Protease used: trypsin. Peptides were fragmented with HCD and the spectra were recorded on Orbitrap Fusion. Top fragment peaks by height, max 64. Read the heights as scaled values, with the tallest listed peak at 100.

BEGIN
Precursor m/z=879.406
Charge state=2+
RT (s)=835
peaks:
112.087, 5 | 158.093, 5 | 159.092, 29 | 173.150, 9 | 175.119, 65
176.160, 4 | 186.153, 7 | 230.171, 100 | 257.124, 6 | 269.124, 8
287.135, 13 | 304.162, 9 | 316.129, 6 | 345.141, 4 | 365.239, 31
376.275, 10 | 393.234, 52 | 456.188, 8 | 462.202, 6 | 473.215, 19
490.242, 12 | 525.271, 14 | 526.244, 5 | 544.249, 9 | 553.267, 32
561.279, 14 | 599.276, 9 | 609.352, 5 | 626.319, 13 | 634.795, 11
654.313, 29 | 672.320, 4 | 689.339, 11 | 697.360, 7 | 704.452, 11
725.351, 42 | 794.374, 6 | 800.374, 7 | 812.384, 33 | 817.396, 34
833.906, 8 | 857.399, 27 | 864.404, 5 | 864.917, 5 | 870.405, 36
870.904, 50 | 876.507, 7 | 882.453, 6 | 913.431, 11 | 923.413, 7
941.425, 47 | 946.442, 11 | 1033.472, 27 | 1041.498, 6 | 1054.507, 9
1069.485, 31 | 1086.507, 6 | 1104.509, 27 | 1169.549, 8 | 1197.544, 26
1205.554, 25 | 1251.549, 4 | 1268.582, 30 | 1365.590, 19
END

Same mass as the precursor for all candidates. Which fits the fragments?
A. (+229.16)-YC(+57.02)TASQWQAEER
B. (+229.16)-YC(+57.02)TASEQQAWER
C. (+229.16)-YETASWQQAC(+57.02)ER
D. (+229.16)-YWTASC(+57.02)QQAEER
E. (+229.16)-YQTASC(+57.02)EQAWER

(+229.16)-YC(+57.02)TASEQQAWER, option B.

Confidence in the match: 0.99
Matched peaks:
  230.171 intact tag
  175.119 y1
  393.234 b1
  870.904 precursor-NH3(2+)
  941.425 b6
  725.351 b4
  870.405 precursor-H2O(2+)
  817.396 y6
  812.384 b5
  553.267 b2
  365.239 a1
  1069.485 b7
  1268.582 b9
  159.092 immonium W
  654.313 b3
  1104.509 y9
  1033.472 y8
  1197.544 b8
  1205.554 y10
  473.215 y3-NH3
  1365.590 y11
  561.279 y4
  525.271 a2
  287.135 y2-NH3
  626.319 a3
  490.242 y3
  689.339 y5
  913.431 a6
  946.442 y7
  544.249 y4-NH3
  304.162 y2
  1169.549 a8
  697.360 a4
  923.413 b6-H2O
  800.374 y6-NH3
  1086.507 y9-H2O
  794.374 b5-H2O
  257.124 internal-QQ
  316.129 internal-WE
  158.093 y1-NH3
  112.087 immonium R-NH3
  1251.549 b9-NH3
  345.141 internal-SEQ